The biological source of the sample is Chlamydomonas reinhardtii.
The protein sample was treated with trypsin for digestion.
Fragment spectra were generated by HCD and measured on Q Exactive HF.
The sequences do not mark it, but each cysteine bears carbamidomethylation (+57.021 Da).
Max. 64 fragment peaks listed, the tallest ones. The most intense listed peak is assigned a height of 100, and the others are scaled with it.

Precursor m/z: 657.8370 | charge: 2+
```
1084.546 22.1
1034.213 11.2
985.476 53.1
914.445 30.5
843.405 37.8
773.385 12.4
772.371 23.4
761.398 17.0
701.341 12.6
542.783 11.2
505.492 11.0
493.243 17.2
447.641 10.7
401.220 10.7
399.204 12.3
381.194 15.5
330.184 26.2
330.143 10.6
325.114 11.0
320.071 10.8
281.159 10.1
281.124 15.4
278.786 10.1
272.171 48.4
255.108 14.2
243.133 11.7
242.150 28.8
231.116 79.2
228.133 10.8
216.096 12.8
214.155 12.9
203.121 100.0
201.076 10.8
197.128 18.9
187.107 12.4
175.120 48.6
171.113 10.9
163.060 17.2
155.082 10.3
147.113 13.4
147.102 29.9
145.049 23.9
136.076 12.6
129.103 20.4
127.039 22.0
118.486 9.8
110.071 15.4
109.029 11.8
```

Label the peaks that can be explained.
175.120 y1 | 272.171 y2 | 701.341 y5 | 772.371 y6 | 843.405 y7 | 985.476 y9 | 493.243 y9 2+ | 1084.546 y10 | 542.783 y10 2+ | 231.116 b2 | 330.184 b3 | 401.220 b4 | 914.445 b9 | 203.121 a2 | 171.113 int. VA | 242.150 int. VAA | 110.071 imm(H) | 136.076 imm(Y)

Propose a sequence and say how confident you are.
MVVAAAAYHEPR - 99%

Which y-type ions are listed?
y1, y2, y5, y6, y7, y9 and y10.

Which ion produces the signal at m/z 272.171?
The ion y2 accounts for m/z 272.171: the last 2 residues (PR), charge 1+.